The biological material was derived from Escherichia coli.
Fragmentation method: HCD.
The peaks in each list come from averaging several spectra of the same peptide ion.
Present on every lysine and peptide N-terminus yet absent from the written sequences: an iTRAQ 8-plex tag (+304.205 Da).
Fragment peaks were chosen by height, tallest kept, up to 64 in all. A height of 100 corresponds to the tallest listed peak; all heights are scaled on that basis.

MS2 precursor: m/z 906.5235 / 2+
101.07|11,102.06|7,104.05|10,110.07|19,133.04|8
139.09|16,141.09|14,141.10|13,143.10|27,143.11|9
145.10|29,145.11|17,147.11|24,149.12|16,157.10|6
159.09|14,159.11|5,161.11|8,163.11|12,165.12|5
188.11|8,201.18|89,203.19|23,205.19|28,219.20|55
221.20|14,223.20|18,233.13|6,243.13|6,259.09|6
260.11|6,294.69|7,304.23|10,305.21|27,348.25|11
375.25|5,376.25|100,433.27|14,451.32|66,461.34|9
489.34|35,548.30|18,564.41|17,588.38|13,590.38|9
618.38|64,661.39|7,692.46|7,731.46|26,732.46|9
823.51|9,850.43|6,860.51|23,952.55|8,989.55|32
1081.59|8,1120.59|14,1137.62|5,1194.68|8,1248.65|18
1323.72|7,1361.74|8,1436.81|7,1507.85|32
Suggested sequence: ALEIEEMQLK (prob. 99%)
Elemental formula: C66[13C]14H138N18[15N]2O24S | Explained intensity: 49% | Bonds covered: 9 of 9 | Organism: Escherichia coli | Residues the ladder does not order: none
Interpreted peaks: y1 at 451.32, y2 at 564.41, y3 at 692.46, y4 at 823.51, y5 at 952.55, y6 at 1081.59, y7 at 1194.68, y8 at 1323.72, y9 at 1436.81, b1 at 376.25, b2 at 489.34, b3 at 618.38, b4 at 731.46, b5 at 860.51, b6 at 989.55, b7 at 1120.59, b8 at 1248.65, b9 at 1361.74, a1 at 348.25, a2 at 461.34, a3 at 590.38, int LE at 243.13, int EE at 259.09, int MQ at 260.11, imm(Q) at 101.07, imm(E) at 102.06, imm(M) at 104.05, cleaved tag at 305.21, b4 M+1 at 732.46